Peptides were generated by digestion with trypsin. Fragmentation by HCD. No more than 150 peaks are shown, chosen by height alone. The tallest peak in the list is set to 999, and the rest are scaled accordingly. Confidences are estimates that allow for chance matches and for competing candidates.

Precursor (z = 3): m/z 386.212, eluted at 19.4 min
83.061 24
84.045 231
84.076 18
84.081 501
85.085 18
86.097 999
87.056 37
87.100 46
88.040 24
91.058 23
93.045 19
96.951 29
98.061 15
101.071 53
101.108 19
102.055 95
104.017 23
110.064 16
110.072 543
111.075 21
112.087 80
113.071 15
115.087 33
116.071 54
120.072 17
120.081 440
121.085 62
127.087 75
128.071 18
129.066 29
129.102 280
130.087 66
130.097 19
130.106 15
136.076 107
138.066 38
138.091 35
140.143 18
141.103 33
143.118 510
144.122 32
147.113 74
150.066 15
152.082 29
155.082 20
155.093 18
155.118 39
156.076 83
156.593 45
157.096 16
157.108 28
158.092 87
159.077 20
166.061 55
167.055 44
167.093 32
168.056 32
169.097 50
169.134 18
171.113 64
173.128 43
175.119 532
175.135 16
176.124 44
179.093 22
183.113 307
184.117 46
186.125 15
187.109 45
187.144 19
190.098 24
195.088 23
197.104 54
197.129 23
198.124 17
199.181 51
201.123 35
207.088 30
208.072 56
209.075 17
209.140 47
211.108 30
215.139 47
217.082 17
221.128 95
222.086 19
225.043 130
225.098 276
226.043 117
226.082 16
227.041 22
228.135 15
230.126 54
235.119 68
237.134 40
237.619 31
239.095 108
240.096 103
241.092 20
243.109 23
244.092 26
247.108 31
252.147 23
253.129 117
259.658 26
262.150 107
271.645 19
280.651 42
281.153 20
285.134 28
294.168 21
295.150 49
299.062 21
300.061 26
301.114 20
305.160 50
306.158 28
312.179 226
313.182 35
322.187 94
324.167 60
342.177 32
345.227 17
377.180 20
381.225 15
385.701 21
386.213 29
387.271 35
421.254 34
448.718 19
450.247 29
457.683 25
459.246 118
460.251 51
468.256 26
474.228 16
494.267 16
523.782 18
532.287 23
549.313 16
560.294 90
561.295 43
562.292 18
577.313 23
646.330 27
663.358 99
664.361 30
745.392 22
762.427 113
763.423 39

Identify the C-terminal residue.
Arginine [R].

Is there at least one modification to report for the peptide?
No modification to report.

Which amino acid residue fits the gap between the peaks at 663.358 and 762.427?
Gap 99.069: valine (V), residue mass 99.068.

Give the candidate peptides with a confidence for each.
AVSHVNQVFR
Probability correct: 0.99

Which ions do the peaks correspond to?
84.045 is Q-NH3 immonium, 87.056 is N immonium, 101.071 is Q immonium, 110.072 is H immonium, 111.075 is H immonium M+1, 112.087 is R-NH3 immonium, 120.081 is F immonium, 121.085 is F immonium M+1, 143.118 is a2, 144.122 is a2 M+1, 157.108 is y1-H2O, 158.092 is y1-NH3, 171.113 is b2, 175.119 is y1, 176.124 is y1 M+1, 305.160 is y2-NH3, 306.158 is int(VSH-H2O), 322.187 is y2, 324.167 is int(VSH), 342.177 is int(VNQ), 386.213 is precursor^3+, 421.254 is y3, 450.247 is y7^2+, 494.267 is b5, 532.287 is y4-NH3, 549.313 is y4, 646.330 is y5-NH3, 663.358 is y5, 664.361 is y5 M+1, 762.427 is y6, 763.423 is y6 M+1

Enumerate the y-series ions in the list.
y1, y2, y3, y4, y5, y6 and y7.

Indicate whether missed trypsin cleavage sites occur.
Zero missed sites.